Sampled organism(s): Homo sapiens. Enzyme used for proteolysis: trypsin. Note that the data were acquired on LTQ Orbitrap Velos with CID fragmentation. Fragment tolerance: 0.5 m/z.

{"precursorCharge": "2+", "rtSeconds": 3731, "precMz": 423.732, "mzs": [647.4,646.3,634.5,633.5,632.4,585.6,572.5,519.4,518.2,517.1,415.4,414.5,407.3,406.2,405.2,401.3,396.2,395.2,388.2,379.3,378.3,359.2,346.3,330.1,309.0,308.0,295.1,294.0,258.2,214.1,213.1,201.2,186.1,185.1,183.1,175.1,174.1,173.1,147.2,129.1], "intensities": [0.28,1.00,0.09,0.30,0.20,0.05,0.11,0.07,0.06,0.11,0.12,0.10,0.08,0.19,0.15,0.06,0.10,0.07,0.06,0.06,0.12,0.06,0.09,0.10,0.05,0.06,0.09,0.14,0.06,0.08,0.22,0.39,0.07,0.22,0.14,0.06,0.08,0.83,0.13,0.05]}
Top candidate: AEEELKK
Conf.: tentative
Lower-ranked matches: SIEQLEK, doubtful; VTQEEIK, doubtful
Fragment matches (top candidate): y1-H2O+ = 129.1, y1+ = 147.2, a2+ = 173.1, b2-H2O+ = 183.1, b2+ = 201.2, y2-NH3+ = 258.2, b3+ = 330.1, b5+ = 572.5, y5+ = 646.3, y5+ isotope = 647.4